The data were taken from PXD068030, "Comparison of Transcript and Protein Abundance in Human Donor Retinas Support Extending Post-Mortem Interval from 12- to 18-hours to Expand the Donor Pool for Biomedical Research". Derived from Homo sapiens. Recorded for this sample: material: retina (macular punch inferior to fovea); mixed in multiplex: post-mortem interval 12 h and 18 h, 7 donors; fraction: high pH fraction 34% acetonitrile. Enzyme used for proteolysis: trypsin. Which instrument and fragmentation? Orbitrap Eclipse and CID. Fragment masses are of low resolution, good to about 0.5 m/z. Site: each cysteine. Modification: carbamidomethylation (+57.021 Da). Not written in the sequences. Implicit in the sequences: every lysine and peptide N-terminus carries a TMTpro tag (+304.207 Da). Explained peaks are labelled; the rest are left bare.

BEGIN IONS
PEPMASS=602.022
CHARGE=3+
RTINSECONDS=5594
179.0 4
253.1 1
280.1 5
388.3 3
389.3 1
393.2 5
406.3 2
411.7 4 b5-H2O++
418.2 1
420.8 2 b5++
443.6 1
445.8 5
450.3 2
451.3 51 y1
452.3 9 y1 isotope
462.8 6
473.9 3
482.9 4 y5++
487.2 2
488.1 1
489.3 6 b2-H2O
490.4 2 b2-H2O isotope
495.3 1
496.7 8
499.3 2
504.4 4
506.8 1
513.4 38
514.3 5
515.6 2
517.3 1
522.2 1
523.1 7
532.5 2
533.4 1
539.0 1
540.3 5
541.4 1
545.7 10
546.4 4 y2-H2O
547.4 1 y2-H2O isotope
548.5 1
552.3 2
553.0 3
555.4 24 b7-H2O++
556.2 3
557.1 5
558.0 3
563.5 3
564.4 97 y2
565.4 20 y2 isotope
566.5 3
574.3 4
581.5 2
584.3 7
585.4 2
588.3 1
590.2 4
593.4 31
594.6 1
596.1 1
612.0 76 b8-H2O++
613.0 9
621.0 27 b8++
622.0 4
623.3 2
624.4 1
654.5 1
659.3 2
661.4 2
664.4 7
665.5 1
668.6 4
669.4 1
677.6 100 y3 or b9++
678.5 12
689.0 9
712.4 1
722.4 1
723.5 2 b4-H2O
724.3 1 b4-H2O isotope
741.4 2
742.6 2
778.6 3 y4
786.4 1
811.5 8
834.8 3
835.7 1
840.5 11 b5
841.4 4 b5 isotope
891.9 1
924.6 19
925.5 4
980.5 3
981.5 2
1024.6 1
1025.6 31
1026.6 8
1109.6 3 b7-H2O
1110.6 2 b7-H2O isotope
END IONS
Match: SDFSVWTILK
P(correct): 99%
Modifications: only the fixed ones
Molecular formula: C73[13C]14H136N14[15N]4O22
Calculated monoisotopic mass: 1803.0428 Da
Intensity explained: 56%
Bonds covered: 4 of 9
Precursor neutral mass: 1803.044 Da